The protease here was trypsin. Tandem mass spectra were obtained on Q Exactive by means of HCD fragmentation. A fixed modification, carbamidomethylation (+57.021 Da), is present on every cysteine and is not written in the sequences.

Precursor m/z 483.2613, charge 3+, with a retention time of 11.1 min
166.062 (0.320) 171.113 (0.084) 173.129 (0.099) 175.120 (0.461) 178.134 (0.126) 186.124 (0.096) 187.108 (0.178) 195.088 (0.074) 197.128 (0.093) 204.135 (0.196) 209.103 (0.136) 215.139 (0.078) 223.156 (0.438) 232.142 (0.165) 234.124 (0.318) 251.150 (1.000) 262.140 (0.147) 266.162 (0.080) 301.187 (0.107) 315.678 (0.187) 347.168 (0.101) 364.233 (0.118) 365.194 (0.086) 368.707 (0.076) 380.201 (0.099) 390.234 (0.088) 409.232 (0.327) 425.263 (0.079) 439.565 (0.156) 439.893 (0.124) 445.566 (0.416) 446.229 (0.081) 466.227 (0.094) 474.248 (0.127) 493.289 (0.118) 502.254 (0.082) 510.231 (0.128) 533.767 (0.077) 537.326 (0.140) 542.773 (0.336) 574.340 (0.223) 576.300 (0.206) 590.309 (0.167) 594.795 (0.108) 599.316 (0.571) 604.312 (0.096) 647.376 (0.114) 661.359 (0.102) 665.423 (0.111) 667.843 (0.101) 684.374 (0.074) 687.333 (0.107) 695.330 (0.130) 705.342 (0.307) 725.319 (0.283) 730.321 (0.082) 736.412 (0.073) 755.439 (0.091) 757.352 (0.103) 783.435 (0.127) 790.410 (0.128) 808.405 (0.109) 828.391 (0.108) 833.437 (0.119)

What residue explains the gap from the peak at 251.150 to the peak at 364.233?
A difference of 113.083 is observed; it matches leucine or isoleucine (L/I), residue mass 113.084.

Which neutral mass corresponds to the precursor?
The calculation (m/z − 1.00728) × 3 returns 1446.762 Da.

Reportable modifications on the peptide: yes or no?
No.

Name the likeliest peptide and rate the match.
{"LHIGGHKEGEKDK": "99%"}

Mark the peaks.
- 187.108: y3-NH3(2+)
- 223.156: a2
- 251.150: b2
- 262.140: y2
- 364.233: b3
- 365.194: HIGG internal
- 380.201: GGHK internal
- 390.234: y3
- 445.566: y12(3+)
- 502.254: y4-NH3
- 533.767: y10-H2O(2+)
- 542.773: y10(2+)
- 576.300: y5
- 590.309: y11-H2O(2+)
- 599.316: y11(2+)
- 667.843: y12(2+)
- 687.333: y6-H2O
- 705.342: y6
- 833.437: y7